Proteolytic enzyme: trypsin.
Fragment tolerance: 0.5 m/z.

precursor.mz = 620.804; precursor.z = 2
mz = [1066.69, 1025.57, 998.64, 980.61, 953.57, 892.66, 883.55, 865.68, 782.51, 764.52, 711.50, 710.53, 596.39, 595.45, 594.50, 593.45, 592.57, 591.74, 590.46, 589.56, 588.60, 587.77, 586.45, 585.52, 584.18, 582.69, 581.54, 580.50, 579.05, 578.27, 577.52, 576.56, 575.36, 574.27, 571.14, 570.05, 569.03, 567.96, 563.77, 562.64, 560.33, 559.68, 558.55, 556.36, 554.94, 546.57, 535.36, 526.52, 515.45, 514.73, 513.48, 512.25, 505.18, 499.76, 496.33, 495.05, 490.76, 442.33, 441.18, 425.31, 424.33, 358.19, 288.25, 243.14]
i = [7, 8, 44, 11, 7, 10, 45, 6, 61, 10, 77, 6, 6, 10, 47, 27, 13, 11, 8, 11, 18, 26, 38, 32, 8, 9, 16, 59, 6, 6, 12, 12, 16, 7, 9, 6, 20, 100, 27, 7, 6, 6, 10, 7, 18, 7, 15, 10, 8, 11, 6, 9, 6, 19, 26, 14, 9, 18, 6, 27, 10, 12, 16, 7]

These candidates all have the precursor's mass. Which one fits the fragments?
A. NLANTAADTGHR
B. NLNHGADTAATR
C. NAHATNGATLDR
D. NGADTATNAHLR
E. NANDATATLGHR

D: NGADTATNAHLR. The b and y ions that match come to 4 for A, 2 for B, 5 for C, 15 for D and 2 for E.

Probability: 0.99
Peak labels:
| m/z | ion |
|---|---|
| 243.14 | b3 |
| 288.25 | y2 |
| 358.19 | b4 |
| 425.31 | y3 |
| 441.18 | b5-H2O |
| 442.33 | y8 2+ or b5-NH3 |
| 496.33 | y4 |
| 499.76 | y9 2+ |
| 512.25 | b6-H2O |
| 535.36 | y10 2+ |
| 563.77 | y11 2+ |
| 593.45 | y5-NH3 |
| 711.50 | y6 |
| 764.52 | y7-H2O |
| 782.51 | y7 |
| 865.68 | y8-H2O |
| 883.55 | y8 |
| 953.57 | b10 |
| 980.61 | y9-H2O |
| 998.64 | y9 |
| 1066.69 | b11 |